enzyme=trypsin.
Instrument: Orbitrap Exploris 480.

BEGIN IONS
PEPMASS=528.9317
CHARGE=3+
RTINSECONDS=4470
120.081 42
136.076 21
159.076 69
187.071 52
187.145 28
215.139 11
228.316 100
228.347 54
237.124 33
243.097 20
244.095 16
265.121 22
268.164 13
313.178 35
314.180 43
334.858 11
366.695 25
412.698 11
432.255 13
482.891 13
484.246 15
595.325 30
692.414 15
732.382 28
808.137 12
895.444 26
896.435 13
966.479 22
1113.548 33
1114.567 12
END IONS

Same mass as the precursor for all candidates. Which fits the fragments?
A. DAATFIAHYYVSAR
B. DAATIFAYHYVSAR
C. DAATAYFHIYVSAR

The answer is B, DAATIFAYHYVSAR. Looking at matched b and y ions, we get 5 for A, 8 for B and 3 for C.

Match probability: 99%
Matched peaks: 120.081 Imm-F, 136.076 Imm-Y, 159.076 a2, 187.071 b2, 187.145 internal TI-CO, 215.139 internal TI, 366.695 y6(2+), 432.255 y4, 595.325 y5, 732.382 y6, 895.444 y7, 966.479 y8, 1113.548 y9